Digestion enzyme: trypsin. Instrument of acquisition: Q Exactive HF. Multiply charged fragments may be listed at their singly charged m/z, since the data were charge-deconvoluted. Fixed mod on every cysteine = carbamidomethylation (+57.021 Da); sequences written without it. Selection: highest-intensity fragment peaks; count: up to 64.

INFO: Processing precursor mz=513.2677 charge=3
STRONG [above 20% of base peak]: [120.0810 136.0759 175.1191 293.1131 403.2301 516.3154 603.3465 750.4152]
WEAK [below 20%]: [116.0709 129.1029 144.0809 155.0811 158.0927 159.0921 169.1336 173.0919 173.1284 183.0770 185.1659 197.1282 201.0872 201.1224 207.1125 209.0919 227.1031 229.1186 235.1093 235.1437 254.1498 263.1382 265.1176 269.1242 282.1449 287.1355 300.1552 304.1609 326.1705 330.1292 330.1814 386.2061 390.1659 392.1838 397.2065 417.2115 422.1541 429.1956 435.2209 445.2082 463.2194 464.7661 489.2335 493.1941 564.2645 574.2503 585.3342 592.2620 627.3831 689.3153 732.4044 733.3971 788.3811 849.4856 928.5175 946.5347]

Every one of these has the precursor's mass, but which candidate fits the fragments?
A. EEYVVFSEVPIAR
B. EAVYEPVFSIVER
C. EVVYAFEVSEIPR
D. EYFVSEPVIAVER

(B)

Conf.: 0.99
Peak labels: [(750.42, "y6"), (603.35, "y5"), (120.08, "Imm-F"), (403.23, "y3"), (136.08, "Imm-Y"), (516.32, "y4"), (175.12, "y1"), (293.11, "int(YE)"), (592.26, "b5"), (169.13, "int(PV-CO)"), (946.53, "y8"), (390.17, "int(YEP)"), (300.16, "b3"), (201.09, "b2"), (197.13, "int(PV)"), (173.13, "int(SI-CO)"), (304.16, "y2"), (445.21, "b4-H2O"), (574.25, "b5-H2O"), (265.12, "int(YE-CO)"), (235.14, "int(VY-CO)"), (689.32, "b6"), (287.14, "y2-NH3"), (207.11, "int(FS-CO)"), (201.12, "int(SI)"), (564.26, "a5"), (173.09, "a2"), (463.22, "b4"), (282.14, "b3-H2O"), (235.11, "int(FS)"), (849.49, "y7"), (263.14, "int(VY)"), (392.18, "int(VYE)"), (183.08, "b2-H2O"), (732.40, "y6-H2O"), (227.10, "int(EP)"), (386.21, "y3-NH3"), (788.38, "b7"), (489.23, "int(VYEP)"), (585.33, "y5-H2O"), (229.12, "int(VE)"), (326.17, "int(EPV)"), (435.22, "a4"), (158.09, "y1-NH3"), (464.77, "y8-H2O++"), (928.52, "y8-H2O"), (209.09, "int(EP-H2O)")]